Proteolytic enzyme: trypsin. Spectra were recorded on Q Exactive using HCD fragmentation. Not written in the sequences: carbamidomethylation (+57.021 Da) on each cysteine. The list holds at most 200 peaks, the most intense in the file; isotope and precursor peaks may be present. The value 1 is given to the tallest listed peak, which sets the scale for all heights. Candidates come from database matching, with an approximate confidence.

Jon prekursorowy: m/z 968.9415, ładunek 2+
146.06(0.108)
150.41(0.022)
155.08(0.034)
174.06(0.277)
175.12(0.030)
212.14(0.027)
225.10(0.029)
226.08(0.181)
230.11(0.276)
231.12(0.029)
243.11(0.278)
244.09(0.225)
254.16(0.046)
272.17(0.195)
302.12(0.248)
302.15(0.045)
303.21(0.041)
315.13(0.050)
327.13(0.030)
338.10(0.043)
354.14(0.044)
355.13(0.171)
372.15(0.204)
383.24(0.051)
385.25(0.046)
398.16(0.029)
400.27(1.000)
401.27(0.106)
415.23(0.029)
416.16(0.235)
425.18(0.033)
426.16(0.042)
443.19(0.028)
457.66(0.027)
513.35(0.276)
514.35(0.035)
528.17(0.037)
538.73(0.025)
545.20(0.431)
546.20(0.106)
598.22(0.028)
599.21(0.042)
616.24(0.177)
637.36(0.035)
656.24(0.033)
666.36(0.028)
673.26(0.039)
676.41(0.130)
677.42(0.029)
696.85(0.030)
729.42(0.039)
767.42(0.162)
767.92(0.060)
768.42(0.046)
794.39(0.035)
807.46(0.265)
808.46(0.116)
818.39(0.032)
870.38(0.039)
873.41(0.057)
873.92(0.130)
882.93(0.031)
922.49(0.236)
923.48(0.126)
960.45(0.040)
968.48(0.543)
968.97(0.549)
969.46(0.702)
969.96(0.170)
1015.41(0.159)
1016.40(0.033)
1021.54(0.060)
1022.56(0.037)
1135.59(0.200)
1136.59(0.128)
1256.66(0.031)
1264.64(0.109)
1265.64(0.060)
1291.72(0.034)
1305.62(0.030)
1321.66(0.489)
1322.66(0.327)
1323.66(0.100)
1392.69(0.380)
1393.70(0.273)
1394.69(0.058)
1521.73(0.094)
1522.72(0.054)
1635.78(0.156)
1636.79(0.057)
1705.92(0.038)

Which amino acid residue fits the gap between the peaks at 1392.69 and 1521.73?
Subtraction gives 129.04, which matches the residue mass of glutamate (E) (129.04).

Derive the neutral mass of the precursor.
Evaluating 2 × (m/z − 1.00728) gives 1935.868 Da.

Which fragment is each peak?
y2 303.21
y3 400.27
y4 513.35
y5 676.41
y6 807.46
y7 922.49
y8 1021.54
y9 1135.59
y10 1264.64
y11 1321.66
y12 1392.69
y12^2+ 696.85
y13 1521.73
y14 1635.78
y14^2+ 818.39
b1 174.06
b2 302.12
b3 416.16
b4 545.20
b5 616.24
b6 673.26
b9 1015.41
y3-17 383.24
y15-18^2+ 873.41
y15-17^2+ 873.92
b5-17 599.21
b6-17 656.24
a1 146.06
int. NE-18 226.08
int. QN 243.11
int. NE 244.09
int. PR 254.16
int. NEA 315.13
int. QNE-18 354.14
int. QNE 372.15
int. QNEA 443.19
y3 iso1 401.27
y4 iso1 514.35
b4 iso1 546.20
y5 iso1 677.42
y6 iso1 808.46
y9 iso1 1136.59
y10 iso1 1265.64
y11 iso1 1322.66
y11 iso2 1323.66
y12 iso1 1393.70
y13 iso1 1522.72
y14 iso1 1636.79

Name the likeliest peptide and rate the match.
(ac)-MQNEAGENVDMYIPRK
Match confidence: probable

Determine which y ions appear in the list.
y2, y3, y4, y5, y6, y7, y8, y9, y10, y11, y12, y13 and y14.

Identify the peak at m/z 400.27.
Assignment for m/z 400.27: y3, i.e. the last 3 residues (PRK), charge 1+.

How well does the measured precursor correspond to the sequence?
The calculated m/z equals 968.9482; accordingly, the error equals -6.9 ppm.

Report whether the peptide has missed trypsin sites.
1, on the C-terminal side of R15.